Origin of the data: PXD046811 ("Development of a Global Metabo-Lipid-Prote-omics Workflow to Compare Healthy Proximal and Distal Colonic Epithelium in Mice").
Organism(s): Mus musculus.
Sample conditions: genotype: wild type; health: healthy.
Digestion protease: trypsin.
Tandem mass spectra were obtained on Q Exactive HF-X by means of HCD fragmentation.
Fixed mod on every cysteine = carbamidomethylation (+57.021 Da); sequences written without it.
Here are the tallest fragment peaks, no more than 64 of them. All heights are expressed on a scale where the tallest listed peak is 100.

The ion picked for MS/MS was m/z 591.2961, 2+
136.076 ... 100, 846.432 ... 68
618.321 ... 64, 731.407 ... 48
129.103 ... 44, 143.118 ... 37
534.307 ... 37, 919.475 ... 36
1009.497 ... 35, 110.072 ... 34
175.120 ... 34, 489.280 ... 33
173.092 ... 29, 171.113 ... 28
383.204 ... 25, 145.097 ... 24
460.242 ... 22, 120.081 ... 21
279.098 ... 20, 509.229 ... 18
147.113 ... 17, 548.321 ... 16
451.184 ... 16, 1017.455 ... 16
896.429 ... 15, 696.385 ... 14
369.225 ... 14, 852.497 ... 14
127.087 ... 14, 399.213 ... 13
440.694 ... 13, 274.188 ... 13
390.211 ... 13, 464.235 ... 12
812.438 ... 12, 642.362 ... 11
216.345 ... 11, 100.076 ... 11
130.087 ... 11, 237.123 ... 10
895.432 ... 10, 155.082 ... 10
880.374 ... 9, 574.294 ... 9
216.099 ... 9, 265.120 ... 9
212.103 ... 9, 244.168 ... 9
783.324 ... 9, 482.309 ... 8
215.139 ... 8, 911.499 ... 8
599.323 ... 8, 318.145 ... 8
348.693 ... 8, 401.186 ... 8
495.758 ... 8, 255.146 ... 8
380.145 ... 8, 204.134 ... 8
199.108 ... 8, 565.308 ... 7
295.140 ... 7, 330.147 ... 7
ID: ATYDIEVNTR (99%)
Modified residues: none | Molecular formula: C50H80N14O19 | Monoisotopic mass: 1180.5724 Da | Intensity explained: 40% | Bonds covered: 7 of 9 | Measured neutral mass: 1180.578 Da | Order not shown by the fragments: A1-T2, N8-T9
Peak identities:
136.076,imm Y
846.432,y7
618.321,y5
731.407,y6
1009.497,y8
175.120,y1
489.280,y4
173.092,b2
145.097,a2
451.184,b4
390.211,y3
155.082,b2-H2O
318.145,b3-H2O
380.145,internal TYD